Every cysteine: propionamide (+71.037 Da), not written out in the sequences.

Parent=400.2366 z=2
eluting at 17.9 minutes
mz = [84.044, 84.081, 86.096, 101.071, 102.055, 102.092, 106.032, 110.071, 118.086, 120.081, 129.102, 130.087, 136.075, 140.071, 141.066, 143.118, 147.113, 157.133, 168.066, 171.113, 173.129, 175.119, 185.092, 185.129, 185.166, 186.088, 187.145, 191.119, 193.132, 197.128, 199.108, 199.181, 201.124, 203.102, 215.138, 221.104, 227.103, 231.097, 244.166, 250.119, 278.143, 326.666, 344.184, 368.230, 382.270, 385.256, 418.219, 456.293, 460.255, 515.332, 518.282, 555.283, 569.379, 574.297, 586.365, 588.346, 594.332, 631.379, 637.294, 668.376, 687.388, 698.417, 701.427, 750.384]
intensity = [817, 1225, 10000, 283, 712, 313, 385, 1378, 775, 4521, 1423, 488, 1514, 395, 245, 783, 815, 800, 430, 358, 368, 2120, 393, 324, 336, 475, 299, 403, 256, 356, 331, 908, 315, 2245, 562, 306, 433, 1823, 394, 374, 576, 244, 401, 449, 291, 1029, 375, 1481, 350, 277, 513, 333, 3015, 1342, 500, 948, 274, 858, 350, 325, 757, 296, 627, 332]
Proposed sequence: TELPALR, probability 65%; alternatively TELAPLR, probability 25%
Peak annotations (first sequence): {"L/I immonium": 86.096, "y5": 569.379, "a2": 203.102, "y1": 175.119, "b2": 231.097, "y4": 456.293, "E-18 immonium": 84.044, "E immonium": 102.055, "b3": 344.184, "y6": 698.417}

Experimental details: Enzyme: trypsin. Instrument = Orbitrap Exploris 240; fragmentation = HCD.